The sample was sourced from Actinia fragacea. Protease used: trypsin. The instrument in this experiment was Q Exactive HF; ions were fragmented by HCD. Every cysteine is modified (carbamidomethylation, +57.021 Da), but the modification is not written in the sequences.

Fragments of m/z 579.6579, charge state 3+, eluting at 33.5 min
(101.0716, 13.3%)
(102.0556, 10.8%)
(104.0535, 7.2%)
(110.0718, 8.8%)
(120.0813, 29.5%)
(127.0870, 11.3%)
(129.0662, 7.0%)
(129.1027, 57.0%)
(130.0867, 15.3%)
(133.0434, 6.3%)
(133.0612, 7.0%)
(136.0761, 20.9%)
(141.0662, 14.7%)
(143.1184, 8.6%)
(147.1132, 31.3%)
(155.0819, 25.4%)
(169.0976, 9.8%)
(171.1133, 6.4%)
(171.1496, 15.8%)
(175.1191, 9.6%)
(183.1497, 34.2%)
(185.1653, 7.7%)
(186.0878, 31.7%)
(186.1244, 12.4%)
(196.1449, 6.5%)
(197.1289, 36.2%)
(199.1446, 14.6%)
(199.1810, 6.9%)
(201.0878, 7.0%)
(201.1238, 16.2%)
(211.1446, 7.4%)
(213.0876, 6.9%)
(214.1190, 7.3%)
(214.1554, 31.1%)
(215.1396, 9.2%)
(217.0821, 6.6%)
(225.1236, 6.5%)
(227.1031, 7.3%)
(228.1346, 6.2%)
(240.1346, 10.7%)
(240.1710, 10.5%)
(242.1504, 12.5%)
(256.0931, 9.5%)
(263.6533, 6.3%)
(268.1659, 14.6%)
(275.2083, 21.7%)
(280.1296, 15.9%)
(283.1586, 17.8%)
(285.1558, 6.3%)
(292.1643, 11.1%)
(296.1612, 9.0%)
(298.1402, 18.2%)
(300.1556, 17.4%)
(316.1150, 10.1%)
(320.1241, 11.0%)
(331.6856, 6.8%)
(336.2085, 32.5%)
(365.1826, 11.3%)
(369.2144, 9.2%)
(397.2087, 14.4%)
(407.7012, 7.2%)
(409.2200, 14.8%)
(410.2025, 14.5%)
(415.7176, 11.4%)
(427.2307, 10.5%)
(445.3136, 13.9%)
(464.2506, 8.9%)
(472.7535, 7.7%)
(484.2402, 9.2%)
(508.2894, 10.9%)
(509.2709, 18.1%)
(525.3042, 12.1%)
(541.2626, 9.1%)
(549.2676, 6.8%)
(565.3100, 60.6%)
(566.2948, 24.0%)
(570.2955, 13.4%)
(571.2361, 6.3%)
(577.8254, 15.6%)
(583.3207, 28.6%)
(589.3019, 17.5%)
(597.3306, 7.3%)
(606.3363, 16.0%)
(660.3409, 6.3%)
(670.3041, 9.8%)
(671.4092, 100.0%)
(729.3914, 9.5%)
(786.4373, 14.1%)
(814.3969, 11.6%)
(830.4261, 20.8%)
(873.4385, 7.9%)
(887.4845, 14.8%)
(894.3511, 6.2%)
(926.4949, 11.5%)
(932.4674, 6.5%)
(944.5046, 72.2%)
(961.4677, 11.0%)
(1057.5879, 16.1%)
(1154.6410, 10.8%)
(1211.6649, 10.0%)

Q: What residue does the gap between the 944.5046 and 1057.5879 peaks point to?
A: It works out to 113.0833, which fits leucine or isoleucine (L/I) (residue mass 113.0841).

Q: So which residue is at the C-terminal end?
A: Lysine, K.

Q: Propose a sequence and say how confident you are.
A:
1. QLANVGPIGTDPEAVKK (confidence 99%)

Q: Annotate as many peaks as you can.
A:
| m/z | ion |
|---|---|
| 147.1132 | y1+ |
| 275.2083 | y2+ |
| 445.3136 | y4+ |
| 671.4092 | y6+ |
| 336.2085 | y6++ |
| 786.4373 | y7+ |
| 887.4845 | y8+ |
| 944.5046 | y9+ |
| 472.7535 | y9++ |
| 1057.5879 | y10+ |
| 1154.6410 | y11+ |
| 577.8254 | y11++ |
| 1211.6649 | y12+ |
| 606.3363 | y12++ |
| 242.1504 | b2+ |
| 427.2307 | b4+ |
| 583.3207 | b6+ |
| 129.1027 | y1-H2O+ |
| 130.0867 | y1-NH3+ |
| 926.4949 | y9-H2O+ |
| 597.3306 | y12-H2O++ |
| 225.1236 | b2-NH3+ |
| 296.1612 | b3-NH3+ |
| 409.2200 | b4-H2O+ |
| 410.2025 | b4-NH3+ |
| 508.2894 | b5-H2O+ |
| 509.2709 | b5-NH3+ |
| 565.3100 | b6-H2O+ |
| 566.2948 | b6-NH3+ |
| 101.0716 | a1+ |
| 214.1554 | a2+ |
| 127.0870 | GP-CO internal |
| 143.1184 | IG-CO internal |
| 155.0819 | GP internal |
| 171.1133 | IG internal |
| 183.1497 | PI-CO internal |
| 186.0878 | AN internal |
| 186.1244 | NV-CO internal |
| 201.0878 | EA internal |
| 211.1446 | PI internal |
| 213.0876 | DP internal |
| 214.1190 | NV internal |
| 217.0821 | TD internal |
| 227.1031 | PE internal |
| 268.1659 | GPI internal |
| 280.1296 | PEA-H2O internal |
| 285.1558 | ANV internal |
| 298.1402 | PEA internal |
| 300.1556 | EAV internal |
| 369.2144 | PIGT internal |
| 397.2087 | PEAV internal |
| 484.2402 | PIGTD internal |
| 525.3042 | PEAVK internal |
| 102.0556 | imm(E) |

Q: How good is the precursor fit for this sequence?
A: m/z calculated: 579.6562. Resulting error: +2.9 ppm.